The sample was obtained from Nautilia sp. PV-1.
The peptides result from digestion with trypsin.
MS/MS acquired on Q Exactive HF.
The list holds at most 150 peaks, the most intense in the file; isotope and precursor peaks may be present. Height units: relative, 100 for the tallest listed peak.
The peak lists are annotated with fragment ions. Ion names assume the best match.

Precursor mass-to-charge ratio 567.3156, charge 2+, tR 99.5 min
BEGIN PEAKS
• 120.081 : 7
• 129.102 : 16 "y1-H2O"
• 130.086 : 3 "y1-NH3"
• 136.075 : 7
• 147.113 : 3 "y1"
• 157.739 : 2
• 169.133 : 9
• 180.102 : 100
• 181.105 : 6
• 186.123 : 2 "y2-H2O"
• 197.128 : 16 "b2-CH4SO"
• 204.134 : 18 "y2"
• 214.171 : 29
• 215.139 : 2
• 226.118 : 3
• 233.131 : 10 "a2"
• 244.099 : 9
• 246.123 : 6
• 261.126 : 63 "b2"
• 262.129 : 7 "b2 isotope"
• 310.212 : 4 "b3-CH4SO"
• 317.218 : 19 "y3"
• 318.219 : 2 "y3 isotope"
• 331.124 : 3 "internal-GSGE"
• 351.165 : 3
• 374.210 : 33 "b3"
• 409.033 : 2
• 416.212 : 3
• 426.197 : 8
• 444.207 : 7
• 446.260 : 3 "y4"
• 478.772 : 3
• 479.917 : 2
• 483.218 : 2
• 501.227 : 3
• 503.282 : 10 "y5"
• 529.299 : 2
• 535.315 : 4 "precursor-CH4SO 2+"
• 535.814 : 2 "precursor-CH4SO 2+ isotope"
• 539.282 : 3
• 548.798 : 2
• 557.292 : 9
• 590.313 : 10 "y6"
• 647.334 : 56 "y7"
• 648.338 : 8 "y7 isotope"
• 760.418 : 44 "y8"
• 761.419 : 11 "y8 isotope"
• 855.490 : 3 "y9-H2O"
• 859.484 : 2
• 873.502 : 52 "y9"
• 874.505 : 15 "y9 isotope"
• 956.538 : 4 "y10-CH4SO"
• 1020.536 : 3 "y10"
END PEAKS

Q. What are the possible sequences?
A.
#1 IM[Oxidation]LLGSGELGK: 99%

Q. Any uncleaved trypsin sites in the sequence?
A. It has none.